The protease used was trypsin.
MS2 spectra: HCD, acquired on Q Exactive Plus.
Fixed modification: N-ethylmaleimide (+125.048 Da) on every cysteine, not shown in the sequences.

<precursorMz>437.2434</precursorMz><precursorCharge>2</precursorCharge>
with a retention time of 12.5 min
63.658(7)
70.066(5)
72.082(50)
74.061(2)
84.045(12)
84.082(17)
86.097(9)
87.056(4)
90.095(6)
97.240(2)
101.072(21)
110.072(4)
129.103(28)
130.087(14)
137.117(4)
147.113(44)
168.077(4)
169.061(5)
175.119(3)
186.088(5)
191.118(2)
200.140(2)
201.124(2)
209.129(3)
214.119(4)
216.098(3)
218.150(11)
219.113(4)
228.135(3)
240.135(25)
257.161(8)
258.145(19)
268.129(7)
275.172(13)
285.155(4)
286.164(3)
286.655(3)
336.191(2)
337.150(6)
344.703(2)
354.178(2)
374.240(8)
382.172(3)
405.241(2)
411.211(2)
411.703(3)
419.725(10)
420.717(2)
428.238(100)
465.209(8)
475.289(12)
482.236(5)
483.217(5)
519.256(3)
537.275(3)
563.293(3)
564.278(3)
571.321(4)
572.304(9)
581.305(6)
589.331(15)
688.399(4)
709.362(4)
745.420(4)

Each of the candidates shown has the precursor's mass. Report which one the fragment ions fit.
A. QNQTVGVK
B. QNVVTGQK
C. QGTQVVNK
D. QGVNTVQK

The answer is D, QGVNTVQK.

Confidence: 99%
Interpreted peaks: 147.113 is y1, 275.172 is y2, 374.240 is y3, 475.289 is y4, 589.331 is y5, 688.399 is y6, 344.703 is y6++, 745.420 is y7, 186.088 is b2, 285.155 is b3, 129.103 is y1-H2O, 130.087 is y1-NH3, 258.145 is y2-NH3, 571.321 is y5-H2O, 572.304 is y5-NH3, 286.164 is y5-H2O++, 286.655 is y5-NH3++, 336.191 is y6-NH3++, 168.077 is b2-H2O, 169.061 is b2-NH3, 268.129 is b3-NH3, 382.172 is b4-NH3, 482.236 is b5-H2O, 483.217 is b5-NH3, 581.305 is b6-H2O, 709.362 is b7-H2O, 101.072 is a1, 257.161 is a3, 428.238 is precursor-H2O++, 200.140 is internal-VQ-CO, 201.124 is internal-TV, 214.119 is internal-VN, 216.098 is internal-NT, 228.135 is internal-VQ, 72.082 is immonium V, 74.061 is immonium T, 84.045 is immonium Q-NH3, 84.082 is immonium K-NH3, 87.056 is immonium N